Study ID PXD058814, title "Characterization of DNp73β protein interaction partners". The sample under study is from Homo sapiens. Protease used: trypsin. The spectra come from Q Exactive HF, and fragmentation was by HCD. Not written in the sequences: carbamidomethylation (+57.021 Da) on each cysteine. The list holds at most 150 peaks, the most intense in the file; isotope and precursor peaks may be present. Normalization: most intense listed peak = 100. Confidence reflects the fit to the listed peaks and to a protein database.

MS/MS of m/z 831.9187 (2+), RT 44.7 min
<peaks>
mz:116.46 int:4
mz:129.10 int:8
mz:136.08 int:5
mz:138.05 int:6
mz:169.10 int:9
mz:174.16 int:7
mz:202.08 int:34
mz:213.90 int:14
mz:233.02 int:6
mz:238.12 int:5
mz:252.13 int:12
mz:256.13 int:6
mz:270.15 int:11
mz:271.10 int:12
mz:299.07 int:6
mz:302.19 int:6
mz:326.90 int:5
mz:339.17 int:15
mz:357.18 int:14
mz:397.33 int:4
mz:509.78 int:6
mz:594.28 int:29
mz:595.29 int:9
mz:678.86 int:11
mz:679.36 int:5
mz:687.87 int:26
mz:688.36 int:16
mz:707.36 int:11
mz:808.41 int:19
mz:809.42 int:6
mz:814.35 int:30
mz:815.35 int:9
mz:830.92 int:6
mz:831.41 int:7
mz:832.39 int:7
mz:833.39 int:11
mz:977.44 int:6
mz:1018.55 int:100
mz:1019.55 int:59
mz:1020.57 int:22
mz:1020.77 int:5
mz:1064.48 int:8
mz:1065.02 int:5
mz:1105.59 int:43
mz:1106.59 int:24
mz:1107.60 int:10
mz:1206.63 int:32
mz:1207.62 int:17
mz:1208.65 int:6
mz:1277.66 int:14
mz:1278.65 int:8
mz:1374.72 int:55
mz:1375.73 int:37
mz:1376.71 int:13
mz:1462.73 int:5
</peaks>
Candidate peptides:
* NSSPATSPITIGSSTSR [99%]
Modified residues: none
Molecular formula: C67H115N21O28
Monoisotopic mass: 1661.8220 Da
Mass error: +0.5 ppm
Intensity explained: 72%
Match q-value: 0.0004
Protein's organism: Homo sapiens
Peak labels:
m/z 169.10: PA internal
m/z 202.08: b2
m/z 238.12: SPA-H2O internal
m/z 252.13: PAT-H2O internal
m/z 256.13: SPA internal
m/z 270.15: PAT internal
m/z 271.10: b3-H2O
m/z 357.18: SPAT internal
m/z 509.78: y10++
m/z 594.28: y6
m/z 595.29: y6 M+1
m/z 678.86: y14-H2O++
m/z 679.36: y14-H2O++ M+1
m/z 687.87: y14++
m/z 707.36: y7
m/z 808.41: y8
m/z 809.42: y8 M+1
m/z 1018.55: y10
m/z 1019.55: y10 M+1
m/z 1020.57: y10 M+2
m/z 1105.59: y11
m/z 1106.59: y11 M+1
m/z 1107.60: y11 M+2
m/z 1206.63: y12
m/z 1277.66: y13
m/z 1278.65: y13 M+1
m/z 1374.72: y14
m/z 1375.73: y14 M+1